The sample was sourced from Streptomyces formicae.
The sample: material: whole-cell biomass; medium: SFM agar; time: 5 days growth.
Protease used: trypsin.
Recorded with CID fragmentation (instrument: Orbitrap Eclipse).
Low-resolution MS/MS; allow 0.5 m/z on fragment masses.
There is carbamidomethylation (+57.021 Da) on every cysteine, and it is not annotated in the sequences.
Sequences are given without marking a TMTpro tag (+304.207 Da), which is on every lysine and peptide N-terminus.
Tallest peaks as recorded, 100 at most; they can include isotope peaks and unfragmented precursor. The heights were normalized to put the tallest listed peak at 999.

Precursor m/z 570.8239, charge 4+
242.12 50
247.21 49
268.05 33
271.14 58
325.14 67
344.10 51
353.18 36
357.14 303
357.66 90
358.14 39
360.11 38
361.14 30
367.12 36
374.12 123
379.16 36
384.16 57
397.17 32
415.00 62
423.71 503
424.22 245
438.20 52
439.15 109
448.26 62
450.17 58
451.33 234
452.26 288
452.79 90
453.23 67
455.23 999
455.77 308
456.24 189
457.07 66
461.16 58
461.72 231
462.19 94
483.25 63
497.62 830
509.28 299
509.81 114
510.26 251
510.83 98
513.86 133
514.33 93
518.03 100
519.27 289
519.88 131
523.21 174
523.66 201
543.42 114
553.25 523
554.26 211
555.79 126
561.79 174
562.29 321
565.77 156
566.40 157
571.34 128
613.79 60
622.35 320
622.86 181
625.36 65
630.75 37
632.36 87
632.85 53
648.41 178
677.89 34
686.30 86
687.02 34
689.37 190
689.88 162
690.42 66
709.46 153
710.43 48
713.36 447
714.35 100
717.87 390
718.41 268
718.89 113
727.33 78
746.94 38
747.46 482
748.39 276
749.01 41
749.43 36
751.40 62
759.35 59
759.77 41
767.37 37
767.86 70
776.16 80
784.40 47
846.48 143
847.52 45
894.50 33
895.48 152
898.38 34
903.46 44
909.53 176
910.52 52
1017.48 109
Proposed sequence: DIDVVGNLLQPVM[Oxidation]DK, 99%
Mods: oxidation on M13 | Formula: C88[13C]14H172N20[15N]4O31S | Monoisotopic mass: 2279.2692 Da | Precursor mass error: -1.2 ppm | Bonds covered: 11 of 14 | Organism: Streptomyces formicae | Observed mass: 2279.266 Da
Peak labels: y1+ at 451.33; y2+ at 566.40; y3+ at 713.36; y3++ at 357.14; y5+ at 909.53; y5++ at 455.23; y8++ at 632.36; y9++ at 689.37; y10++ at 717.87; b3+ at 648.41; b4+ at 747.46; b5+ at 846.48; b6+ at 903.46; b7+ at 1017.48; b7++ at 509.28; b8++ at 565.77; b9++ at 622.35; y3+ isotope at 714.35; b4+ isotope at 748.39; b5+ isotope at 847.52; y5+ isotope at 910.52